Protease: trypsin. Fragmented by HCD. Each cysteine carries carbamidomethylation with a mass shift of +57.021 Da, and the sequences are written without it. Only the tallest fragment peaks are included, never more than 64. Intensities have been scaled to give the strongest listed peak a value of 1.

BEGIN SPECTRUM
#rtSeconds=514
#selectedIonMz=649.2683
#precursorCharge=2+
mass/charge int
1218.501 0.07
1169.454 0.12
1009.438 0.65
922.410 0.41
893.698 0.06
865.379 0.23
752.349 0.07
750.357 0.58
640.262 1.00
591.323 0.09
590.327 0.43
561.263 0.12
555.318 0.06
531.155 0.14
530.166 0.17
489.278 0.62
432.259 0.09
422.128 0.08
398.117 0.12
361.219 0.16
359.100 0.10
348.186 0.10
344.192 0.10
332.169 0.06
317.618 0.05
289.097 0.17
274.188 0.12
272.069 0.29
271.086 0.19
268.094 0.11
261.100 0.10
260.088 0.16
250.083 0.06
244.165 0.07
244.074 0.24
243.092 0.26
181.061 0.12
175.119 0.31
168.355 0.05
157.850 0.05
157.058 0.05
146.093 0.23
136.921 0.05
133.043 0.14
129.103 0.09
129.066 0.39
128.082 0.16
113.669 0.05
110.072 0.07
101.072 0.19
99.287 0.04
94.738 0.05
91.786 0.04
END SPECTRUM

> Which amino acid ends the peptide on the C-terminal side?
It is arginine (R).

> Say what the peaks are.
175.119: y1 +R | 274.188: y2 +V | 361.219: y3 +S | 432.259: y4 +A | 489.278: y5 +G | 590.327: y6 +T | 750.357: y7 +C | 865.379: y8 +D | 922.410: y9 +G | 1009.438: y10 +S | 289.097: b2 +QC | 344.192: y3-NH3 | 271.086: b2-H2O | 272.069: b2-NH3 | 359.100: b3-NH3 | 530.166: b5-H2O | 531.155: b5-NH3 | 101.072: a1 | 261.100: a2 | 640.262: p-H2O++ | 129.066: internal GA | 260.088: internal SGD | 133.043: imm. C(cam)

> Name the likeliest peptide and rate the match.
QCSGDCTGASVR, confident, 99%

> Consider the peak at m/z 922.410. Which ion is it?
The ion y9 gives the peak at m/z 922.410; it corresponds to the last 9 residues (GDCTGASVR), charge 1+.

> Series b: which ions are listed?
b2.

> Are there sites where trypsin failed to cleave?
None were missed.